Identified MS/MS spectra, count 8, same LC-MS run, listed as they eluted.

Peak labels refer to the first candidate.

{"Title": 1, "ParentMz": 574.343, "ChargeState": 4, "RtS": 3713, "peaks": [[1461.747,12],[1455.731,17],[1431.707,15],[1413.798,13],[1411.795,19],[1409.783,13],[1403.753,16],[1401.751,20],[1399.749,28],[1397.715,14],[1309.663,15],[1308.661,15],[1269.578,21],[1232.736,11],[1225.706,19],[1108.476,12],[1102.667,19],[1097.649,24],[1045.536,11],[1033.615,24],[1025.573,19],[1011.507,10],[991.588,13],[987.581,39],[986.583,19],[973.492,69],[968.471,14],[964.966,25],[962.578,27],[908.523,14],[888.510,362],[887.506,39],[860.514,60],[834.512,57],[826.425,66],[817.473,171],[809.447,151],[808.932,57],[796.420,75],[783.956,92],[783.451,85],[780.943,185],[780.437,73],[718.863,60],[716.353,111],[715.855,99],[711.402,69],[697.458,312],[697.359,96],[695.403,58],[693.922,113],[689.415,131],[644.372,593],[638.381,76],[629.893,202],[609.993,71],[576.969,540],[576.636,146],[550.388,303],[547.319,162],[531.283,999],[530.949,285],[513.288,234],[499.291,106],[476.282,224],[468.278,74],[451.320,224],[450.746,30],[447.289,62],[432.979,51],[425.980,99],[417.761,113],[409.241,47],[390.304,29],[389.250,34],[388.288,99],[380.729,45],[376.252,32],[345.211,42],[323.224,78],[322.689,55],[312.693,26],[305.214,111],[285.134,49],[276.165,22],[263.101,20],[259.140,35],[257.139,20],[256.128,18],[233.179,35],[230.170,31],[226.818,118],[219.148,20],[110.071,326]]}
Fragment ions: 451.320 = y1, 550.388 = y2, 629.893 = y9²⁺, 693.922 = y10²⁺, 468.278 = b1, 638.381 = b3, 695.403 = b4, 809.447 = b5, 908.523 = b6, 305.214 = intact tag
Plausible peptides:
1. [TMTpro]-YVAGNVQGVELRPGVK[TMTpro], probability 90%
Explained intensity: 15% | Cleavages seen: 8 of 15

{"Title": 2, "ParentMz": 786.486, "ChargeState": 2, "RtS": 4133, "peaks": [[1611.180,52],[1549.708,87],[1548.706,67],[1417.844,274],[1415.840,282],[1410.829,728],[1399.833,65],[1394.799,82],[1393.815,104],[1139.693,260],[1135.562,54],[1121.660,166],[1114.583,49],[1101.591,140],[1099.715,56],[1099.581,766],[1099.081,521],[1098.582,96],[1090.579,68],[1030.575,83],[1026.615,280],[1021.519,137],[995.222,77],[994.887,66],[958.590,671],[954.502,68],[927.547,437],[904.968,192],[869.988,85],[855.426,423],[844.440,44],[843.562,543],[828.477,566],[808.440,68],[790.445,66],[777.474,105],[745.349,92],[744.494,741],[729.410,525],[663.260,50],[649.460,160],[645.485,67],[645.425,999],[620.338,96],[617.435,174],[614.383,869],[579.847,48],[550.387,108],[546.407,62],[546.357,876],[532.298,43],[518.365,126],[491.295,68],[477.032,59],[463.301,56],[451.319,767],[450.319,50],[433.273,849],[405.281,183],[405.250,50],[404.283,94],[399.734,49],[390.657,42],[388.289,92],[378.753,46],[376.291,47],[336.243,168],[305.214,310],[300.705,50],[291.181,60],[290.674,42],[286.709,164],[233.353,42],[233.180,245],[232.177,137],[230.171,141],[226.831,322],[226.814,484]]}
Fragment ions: 451.319 = y1, 614.383 = y2, 729.410 = y3, 828.477 = y4, 927.547 = y5, 1026.615 = y6, 1139.693 = y7, 433.273 = b1, 546.357 = b2, 645.425 = b3, 744.494 = b4, 843.562 = b5, 958.590 = b6, 1121.660 = b7, 405.281 = a1, 518.365 = a2, 617.435 = a3, 777.474 = precursor-H2O²⁺, 305.214 = intact tag
Plausible peptides:
1. [TMTpro]-QLVVVDYK[TMTpro], probability 99%
Explained intensity: 54% | Cleavages seen: 7 of 7

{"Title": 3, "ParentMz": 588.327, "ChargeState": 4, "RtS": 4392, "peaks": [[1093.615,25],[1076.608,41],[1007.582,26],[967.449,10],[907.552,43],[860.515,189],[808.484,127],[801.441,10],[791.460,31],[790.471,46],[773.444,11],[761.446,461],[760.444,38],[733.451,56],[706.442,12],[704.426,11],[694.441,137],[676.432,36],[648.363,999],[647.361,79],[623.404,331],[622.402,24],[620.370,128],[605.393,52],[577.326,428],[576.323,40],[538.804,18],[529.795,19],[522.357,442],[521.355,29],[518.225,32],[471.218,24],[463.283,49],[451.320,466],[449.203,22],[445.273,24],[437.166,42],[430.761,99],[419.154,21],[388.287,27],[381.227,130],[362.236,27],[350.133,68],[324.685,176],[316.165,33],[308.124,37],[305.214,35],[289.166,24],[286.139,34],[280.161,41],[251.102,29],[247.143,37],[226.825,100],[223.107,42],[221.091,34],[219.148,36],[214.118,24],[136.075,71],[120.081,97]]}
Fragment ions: 451.320 = y1, 522.357 = y2, 623.404 = y3, 694.441 = y4, 808.484 = y5, 907.552 = y6, 1093.615 = y8, 362.236 = b1, 463.283 = b2, 577.326 = b3, 648.363 = b4, 761.446 = b5, 860.515 = b6, 1007.582 = b7, 605.393 = y3-H2O, 676.432 = y4-H2O, 790.471 = y5-H2O, 791.460 = y5-NH3, 445.273 = b2-H2O, 1076.608 = b8-H2O, 620.370 = a4, 733.451 = a5, 214.118 = internal VN, 219.148 = internal VF-CO, 221.091 = internal YG, 223.107 = internal SY-CO, 247.143 = internal VF, 251.102 = internal SY, 286.139 = internal GEV, 308.124 = internal SYG, 350.133 = internal YGE, 437.166 = internal SYGE, 449.203 = internal YGEV, 120.081 = F immonium, 136.075 = Y immonium, 305.214 = intact tag
Plausible peptides:
1. [TMTpro]-GTNAIVFSYGEVNATAK[TMTpro], probability 99%
Explained intensity: 83% | Cleavages seen: 14 of 16

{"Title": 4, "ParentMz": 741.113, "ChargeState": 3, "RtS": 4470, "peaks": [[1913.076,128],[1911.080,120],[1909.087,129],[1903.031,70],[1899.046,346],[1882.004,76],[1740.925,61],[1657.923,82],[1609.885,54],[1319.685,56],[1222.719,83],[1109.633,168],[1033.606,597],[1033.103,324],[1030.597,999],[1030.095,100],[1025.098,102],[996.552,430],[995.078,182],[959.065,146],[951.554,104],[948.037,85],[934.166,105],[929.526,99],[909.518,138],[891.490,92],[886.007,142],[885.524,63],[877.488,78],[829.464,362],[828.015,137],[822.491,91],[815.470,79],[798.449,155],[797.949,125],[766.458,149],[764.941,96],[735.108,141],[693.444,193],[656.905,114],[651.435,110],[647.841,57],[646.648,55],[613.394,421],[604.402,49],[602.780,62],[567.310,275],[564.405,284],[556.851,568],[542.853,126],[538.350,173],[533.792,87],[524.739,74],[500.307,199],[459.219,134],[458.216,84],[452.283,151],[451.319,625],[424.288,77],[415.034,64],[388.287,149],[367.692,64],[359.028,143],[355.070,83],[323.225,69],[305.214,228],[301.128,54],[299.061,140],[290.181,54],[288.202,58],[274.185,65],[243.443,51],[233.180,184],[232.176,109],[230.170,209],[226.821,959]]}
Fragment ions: 451.319 = y1, 564.405 = y2, 693.444 = y3, 822.491 = y4, 909.518 = y5, 996.552 = y6, 1109.633 = y7, 1222.719 = y8, 828.015 = y9²⁺, 885.524 = y10²⁺, 452.283 = b1, 567.310 = b2, 500.307 = b3²⁺, 556.851 = b4²⁺, 613.394 = b5²⁺, 656.905 = b6²⁺, 764.941 = b8²⁺, 1657.923 = b9, 829.464 = b9²⁺, 886.007 = b10²⁺, 877.488 = b10-NH3²⁺, 424.288 = a1, 735.108 = precursor-H2O³⁺, 305.214 = intact tag
Plausible peptides:
1. [TMTpro]-FDK[TMTpro]IISSEEIK[TMTpro], probability 99%
Explained intensity: 39% | Cleavages seen: 10 of 10

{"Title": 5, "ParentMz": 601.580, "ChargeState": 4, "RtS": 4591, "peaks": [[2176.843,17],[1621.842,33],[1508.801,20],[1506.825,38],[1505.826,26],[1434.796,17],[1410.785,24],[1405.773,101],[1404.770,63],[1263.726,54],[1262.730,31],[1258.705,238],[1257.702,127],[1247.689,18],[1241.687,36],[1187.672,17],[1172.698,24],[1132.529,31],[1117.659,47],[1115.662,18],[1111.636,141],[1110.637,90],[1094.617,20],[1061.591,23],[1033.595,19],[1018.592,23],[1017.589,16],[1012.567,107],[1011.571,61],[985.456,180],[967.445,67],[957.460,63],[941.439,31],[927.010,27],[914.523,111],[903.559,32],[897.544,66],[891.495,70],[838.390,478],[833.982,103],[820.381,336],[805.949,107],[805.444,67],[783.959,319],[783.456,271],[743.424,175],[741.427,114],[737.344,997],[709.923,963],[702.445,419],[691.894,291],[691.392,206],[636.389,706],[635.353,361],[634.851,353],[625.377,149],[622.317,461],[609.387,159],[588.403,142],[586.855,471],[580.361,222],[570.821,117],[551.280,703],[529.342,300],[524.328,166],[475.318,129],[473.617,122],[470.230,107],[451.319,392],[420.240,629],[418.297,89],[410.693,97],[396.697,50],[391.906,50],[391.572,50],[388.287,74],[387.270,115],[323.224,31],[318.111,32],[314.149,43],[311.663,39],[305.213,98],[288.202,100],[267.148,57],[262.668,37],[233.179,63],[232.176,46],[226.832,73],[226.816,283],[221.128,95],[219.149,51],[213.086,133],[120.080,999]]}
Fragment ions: 288.202 = y2, 387.270 = y3, 524.328 = y4, 262.668 = y4²⁺, 625.377 = y5, 529.342 = y6²⁺, 1172.698 = y7, 586.855 = y7²⁺, 391.572 = y7³⁺, 636.389 = y8²⁺, 709.923 = y9²⁺, 473.617 = y9³⁺, 783.456 = y10²⁺, 833.982 = y11²⁺, 891.495 = y12²⁺, 927.010 = y13²⁺, 420.240 = b1, 551.280 = b2, 622.317 = b3, 737.344 = b4, 838.390 = b5, 985.456 = b6, 1132.529 = b7, 820.381 = b5-H2O, 967.445 = b6-H2O, 957.460 = a6, 318.111 = internal MAD, 120.080 = F immonium, 305.213 = intact tag, 391.906 = y7³⁺ iso1, 783.959 = y10²⁺ iso1
Plausible peptides:
1. [TMTpro]-DMADTFFVDK[TMTpro]THVLR, probability 99%
Explained intensity: 59% | Cleavages seen: 13 of 14

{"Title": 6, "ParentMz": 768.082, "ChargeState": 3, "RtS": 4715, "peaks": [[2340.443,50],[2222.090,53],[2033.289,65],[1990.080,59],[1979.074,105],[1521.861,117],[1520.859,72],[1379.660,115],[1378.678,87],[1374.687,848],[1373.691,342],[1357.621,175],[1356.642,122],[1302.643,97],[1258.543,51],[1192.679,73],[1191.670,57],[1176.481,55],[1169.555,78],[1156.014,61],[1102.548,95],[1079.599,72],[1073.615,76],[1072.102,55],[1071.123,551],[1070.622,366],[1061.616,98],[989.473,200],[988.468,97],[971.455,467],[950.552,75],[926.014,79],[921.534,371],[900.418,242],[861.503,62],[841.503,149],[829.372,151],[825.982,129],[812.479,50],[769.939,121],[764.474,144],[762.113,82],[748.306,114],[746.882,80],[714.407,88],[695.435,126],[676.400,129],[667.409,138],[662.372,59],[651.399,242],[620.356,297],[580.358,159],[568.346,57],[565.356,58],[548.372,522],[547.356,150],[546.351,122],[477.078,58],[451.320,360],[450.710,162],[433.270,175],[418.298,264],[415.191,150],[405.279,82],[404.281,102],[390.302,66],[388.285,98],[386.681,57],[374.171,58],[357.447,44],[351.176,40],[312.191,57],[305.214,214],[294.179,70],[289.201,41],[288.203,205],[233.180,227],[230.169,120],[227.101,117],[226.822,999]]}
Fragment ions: 451.320 = y1, 548.372 = y2, 695.435 = y3, 921.534 = y5, 900.418 = b6, 971.455 = b7, 1169.555 = b9, 305.214 = intact tag
Plausible peptides:
1. [TMTpro]-SC[Carbamidomethyl]YGGAAPTLVPEFPK[TMTpro], probability 99%
Explained intensity: 19% | Cleavages seen: 7 of 15

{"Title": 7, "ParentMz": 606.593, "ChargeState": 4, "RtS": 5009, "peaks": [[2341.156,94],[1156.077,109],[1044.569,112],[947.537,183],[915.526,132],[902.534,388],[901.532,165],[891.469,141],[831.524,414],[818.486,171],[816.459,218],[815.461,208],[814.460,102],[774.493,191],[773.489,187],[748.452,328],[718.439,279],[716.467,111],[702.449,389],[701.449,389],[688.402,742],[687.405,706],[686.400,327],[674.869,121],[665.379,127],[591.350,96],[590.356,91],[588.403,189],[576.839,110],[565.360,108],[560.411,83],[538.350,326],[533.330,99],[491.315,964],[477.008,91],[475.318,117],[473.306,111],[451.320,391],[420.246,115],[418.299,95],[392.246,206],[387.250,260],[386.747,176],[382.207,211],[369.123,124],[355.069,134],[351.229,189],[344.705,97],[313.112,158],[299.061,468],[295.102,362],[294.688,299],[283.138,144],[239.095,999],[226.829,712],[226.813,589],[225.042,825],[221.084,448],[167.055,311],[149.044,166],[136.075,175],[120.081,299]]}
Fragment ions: 451.320 = y1, 748.452 = y4, 665.379 = y9²⁺, 418.299 = b1, 475.318 = b2, 588.403 = b3, 947.537 = b6, 560.411 = a3, 120.081 = F immonium
Plausible peptides:
1. [TMTpro]-LGLTEEFILAM[Oxidation]HPEAK[TMTpro], probability 90%
Explained intensity: 11% | Cleavages seen: 7 of 15
Apparently also in the isolation window: [TMTpro]-SVPLAEVQPGMLLR/3 at m/z 605.36, with 491.315 = b2, 686.400 = y6, 701.449 = b4, 814.460 = y7, 901.532 = b6

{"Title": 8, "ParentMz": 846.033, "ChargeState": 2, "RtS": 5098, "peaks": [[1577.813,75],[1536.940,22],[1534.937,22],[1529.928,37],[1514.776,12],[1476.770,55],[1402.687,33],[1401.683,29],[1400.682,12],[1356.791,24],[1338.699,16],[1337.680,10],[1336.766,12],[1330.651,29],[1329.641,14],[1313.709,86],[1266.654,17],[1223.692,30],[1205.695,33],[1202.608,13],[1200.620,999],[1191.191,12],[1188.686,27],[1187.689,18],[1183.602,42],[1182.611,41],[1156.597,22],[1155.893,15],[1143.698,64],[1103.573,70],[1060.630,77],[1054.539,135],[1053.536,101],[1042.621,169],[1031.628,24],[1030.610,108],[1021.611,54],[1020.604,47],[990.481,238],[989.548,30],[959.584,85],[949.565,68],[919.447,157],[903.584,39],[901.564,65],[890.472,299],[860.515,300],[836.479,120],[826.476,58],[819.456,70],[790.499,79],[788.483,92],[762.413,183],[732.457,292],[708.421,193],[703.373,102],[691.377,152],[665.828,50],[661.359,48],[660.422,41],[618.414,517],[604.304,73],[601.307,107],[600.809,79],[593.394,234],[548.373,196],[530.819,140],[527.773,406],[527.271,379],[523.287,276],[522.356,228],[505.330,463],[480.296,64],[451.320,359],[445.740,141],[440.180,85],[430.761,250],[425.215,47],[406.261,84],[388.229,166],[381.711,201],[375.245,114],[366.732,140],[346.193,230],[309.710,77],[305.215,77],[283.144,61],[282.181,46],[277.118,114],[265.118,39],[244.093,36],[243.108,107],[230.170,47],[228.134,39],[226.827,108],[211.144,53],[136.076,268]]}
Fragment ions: 451.320 = y1, 548.373 = y2, 790.499 = y4, 903.584 = y5, 660.422 = b3, 788.483 = b4, 901.564 = b5, 1030.610 = b6, 1143.698 = b7, 305.215 = intact tag
Plausible peptides:
1. [TMTpro]-LELQIELPK[TMTpro], probability 90%
Explained intensity: 10% | Cleavages seen: 6 of 8
Apparently also in the isolation window: [TMTpro]-TVINQVTYLPIASEVTDVNR/3 at m/z 846.14, with 388.229 = y3, 505.330 = b2, 604.304 = y5, 618.414 = b3, 703.373 = y6, 732.457 = b4, 860.515 = b5, 919.447 = y8, 959.584 = b6, 990.481 = y9, 1060.630 = b7, 1103.573 = y10, 1200.620 = y11, 1223.692 = b8, 1313.709 = y12, 1476.770 = y13, 1577.813 = y14

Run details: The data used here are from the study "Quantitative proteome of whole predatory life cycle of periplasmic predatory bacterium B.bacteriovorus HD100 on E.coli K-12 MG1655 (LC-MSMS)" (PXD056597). Sampled organism(s): Bdellovibrio bacteriovorus HD100. Sample details: strain: HD100 and K-12 MG1655; material: cell pellet; genotype: wild type; medium: Ca/HEPES buffer. The enzyme used for digestion was trypsin. Data acquired on Orbitrap Fusion Lumos.